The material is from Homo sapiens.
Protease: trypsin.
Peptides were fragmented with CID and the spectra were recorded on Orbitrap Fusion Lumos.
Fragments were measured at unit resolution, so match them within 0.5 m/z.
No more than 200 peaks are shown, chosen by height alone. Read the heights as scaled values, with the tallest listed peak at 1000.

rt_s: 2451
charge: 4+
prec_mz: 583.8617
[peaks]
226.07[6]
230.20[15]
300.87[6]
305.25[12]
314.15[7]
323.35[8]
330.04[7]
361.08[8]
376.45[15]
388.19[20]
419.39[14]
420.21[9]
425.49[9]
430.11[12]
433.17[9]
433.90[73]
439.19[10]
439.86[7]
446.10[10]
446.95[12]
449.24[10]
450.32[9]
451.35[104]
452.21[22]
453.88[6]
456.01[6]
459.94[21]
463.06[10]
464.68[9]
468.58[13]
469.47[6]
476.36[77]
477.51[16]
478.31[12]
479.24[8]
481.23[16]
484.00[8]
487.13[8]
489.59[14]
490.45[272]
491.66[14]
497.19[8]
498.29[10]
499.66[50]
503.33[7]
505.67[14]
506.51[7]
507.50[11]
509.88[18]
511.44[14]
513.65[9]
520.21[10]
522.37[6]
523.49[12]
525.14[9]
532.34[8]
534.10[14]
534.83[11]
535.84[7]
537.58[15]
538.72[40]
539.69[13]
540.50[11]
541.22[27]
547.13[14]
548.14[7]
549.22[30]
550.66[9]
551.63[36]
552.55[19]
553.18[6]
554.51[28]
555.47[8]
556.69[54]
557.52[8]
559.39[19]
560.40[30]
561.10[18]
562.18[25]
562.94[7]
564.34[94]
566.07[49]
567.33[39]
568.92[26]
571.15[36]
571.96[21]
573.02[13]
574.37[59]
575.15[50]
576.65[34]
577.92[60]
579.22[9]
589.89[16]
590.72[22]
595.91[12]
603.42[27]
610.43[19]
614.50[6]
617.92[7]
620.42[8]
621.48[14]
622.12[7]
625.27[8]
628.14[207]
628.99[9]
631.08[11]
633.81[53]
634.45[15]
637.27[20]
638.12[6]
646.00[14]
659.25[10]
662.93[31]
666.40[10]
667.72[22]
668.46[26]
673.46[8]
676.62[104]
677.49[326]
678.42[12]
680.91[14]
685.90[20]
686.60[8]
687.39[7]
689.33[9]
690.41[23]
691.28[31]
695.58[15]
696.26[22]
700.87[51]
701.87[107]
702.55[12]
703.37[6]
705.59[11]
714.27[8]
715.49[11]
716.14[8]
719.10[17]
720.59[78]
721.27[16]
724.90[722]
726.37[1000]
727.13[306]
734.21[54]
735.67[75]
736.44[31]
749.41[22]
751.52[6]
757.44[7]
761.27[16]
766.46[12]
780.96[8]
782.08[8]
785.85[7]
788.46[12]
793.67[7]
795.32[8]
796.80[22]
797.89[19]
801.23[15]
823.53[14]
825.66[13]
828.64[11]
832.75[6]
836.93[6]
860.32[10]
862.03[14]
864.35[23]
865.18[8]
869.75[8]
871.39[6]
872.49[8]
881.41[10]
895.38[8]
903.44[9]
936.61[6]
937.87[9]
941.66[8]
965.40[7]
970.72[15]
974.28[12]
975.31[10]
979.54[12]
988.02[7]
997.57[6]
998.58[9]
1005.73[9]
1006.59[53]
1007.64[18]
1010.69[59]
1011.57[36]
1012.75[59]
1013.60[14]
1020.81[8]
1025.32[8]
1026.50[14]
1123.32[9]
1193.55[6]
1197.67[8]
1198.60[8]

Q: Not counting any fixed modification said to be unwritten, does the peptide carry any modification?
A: Yes. Modification entry: a TMTpro tag on the N-terminus, a TMTpro tag on K2, a TMTpro tag on K7 and a TMTpro tag on K9.

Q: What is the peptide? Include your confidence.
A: [+304.2071]-EK[+304.2071]IPEEK[+304.2071]DK[+304.2071]
P(correct): 0.99

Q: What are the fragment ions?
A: y7-H2O++ (724.90) | y6++ (677.49) | b3++ (490.45) | y1+ (451.35) | y4++ (564.34) | y7++ (734.21) | b5++ (603.42) | y1+ isotope (452.21)

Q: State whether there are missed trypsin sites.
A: 2 missed: after K2 and K7.

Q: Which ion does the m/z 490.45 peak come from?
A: The signal at m/z 490.45 corresponds to b3++, namely the first 3 residues (EKI), charge 2+.

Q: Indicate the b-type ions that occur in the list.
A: b3 and b5.